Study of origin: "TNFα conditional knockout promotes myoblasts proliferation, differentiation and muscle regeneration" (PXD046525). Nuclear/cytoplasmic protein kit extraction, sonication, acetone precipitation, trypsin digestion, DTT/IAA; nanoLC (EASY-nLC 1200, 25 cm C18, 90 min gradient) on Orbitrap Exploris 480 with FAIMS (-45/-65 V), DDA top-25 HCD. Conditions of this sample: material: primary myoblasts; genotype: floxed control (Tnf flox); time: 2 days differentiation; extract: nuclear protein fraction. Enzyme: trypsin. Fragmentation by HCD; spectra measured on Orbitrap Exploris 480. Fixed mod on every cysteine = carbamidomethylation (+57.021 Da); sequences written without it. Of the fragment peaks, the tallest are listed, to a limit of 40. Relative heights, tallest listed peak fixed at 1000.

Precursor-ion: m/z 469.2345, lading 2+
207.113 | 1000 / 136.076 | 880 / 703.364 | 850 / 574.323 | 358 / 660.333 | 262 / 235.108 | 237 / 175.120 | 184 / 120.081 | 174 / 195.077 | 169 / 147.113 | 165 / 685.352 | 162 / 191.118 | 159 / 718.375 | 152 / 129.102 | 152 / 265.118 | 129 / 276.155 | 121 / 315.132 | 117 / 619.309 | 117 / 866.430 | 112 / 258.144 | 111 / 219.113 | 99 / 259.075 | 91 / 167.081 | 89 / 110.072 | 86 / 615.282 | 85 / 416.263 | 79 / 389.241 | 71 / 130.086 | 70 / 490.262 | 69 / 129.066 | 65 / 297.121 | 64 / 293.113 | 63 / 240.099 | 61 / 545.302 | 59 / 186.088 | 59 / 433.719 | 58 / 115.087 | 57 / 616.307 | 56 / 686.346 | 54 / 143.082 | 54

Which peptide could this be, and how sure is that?
AYEGQIEK - 0.99

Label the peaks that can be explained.
ion	m/z
a2	207.113
imm. Y	136.076
y6	703.364
y5	574.323
b2	235.108
y1	147.113
y6-18	685.352
y1-18	129.102
YE-28 internal	265.118
y2	276.155
EGQ internal	315.132
y7	866.430
y2-18	258.144
y3	389.241
y1-17	130.086
EGQ-18 internal	297.121
YE internal	293.113
GQ internal	186.088
y7^2	433.719
y6-17	686.346